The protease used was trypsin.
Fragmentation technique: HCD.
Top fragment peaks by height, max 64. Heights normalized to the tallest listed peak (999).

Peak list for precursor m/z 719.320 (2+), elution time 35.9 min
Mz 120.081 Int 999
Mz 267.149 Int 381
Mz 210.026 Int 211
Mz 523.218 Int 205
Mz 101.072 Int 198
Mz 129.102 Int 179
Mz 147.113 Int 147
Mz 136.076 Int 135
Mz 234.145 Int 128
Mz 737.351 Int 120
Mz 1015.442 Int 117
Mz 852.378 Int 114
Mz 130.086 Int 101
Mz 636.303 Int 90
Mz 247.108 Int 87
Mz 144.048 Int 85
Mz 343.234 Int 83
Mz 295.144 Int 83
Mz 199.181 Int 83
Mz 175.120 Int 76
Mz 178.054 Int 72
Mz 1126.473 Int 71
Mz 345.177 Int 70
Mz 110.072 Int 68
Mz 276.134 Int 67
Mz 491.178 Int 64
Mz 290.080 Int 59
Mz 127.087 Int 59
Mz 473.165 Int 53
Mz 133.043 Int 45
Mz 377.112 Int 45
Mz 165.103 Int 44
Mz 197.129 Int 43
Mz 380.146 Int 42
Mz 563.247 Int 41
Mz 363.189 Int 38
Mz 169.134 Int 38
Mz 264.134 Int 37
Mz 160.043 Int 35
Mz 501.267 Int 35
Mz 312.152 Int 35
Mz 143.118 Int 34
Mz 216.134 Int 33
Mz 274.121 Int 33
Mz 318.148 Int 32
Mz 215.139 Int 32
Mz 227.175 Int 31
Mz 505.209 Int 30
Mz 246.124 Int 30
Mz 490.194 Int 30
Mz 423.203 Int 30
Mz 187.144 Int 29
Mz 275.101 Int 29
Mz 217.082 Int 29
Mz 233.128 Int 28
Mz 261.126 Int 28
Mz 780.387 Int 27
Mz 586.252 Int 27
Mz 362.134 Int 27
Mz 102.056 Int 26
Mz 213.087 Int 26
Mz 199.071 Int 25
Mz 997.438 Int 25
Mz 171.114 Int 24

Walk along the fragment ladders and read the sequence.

The 2+ precursor at m/z 719.320 corresponds to a neutral mass of 1436.625 Da.

y series, read from the C-terminus, beginning at water plus a proton (19.018):
y1 147.113: +128.095 = K
y2 234.145: +87.032 = S
y3 363.189: +129.044 = E
y4 523.218: +160.029 = C(+57.02)
y5 636.303: +113.085 = L/I
y6 737.351: +101.048 = T
y7 852.378: +115.027 = D
y8 1015.442: +163.064 = Y
Remaining mass between the last y ion and MH+: 422.19 = unidentified residues

Beginning at a proton (1.007), read the b ions from the N-terminus:
b2 295.144: +294.137 = a mass that would fit F + F
b3 423.203: +128.059 = Q

Result: [294.137 Da]QYDTLC(+57.02)ESK, incomplete where a mass is shown. Any L could be I.

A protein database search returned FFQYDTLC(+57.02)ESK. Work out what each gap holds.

FF weighs 294.137, for the gap of 294.137.
Calculated mass 1436.628 Da; observed 1436.625 Da.

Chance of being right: 99%
Fragment assignments:
imm Q: 101.07
imm E: 102.06
imm F: 120.08
y1-H2O: 129.10
y1-NH3: 130.09
imm C(cam): 133.04
imm Y: 136.08
y1: 147.11
int TL-CO: 187.14
int TL-H2O: 197.13
int DT-H2O: 199.07
int TL: 215.14
y2-H2O: 216.13
int DT: 217.08
y2: 234.15
a2: 267.15
int LC(+57.02): 274.12
int FQ: 276.13
int C(+57.02)E: 290.08
b2: 295.14
y3-H2O: 345.18
int YDT-H2O: 362.13
y3: 363.19
int C(+57.02)ES: 377.11
int YDT: 380.15
b3: 423.20
int DTLC(+57.02): 490.19
y4-H2O: 505.21
y4: 523.22
y9-H2O^2: 563.25
y5: 636.30
y6: 737.35
y7: 852.38
y8-H2O: 997.44
y8: 1015.44
y9-NH3: 1126.47